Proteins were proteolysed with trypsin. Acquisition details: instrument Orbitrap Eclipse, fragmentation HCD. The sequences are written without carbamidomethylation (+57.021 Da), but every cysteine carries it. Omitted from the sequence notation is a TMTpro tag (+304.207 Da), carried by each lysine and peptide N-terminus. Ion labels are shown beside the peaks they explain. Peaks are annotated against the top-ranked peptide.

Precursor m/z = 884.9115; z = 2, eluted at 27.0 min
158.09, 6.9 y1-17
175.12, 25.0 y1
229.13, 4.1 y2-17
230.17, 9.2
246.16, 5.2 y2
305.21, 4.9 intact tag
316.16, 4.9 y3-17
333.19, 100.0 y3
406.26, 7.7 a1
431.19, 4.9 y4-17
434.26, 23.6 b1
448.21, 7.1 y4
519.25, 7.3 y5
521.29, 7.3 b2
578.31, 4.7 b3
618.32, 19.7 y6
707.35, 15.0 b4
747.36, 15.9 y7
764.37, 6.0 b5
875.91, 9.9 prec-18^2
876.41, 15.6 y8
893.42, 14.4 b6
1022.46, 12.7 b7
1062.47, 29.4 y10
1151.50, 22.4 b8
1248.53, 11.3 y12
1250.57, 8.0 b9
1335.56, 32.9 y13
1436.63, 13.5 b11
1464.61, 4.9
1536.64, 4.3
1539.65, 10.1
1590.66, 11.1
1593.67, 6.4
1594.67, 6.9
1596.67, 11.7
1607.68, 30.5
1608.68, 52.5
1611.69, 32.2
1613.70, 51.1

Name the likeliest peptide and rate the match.
ESGEGEEEVADSAR
P(correct): 0.99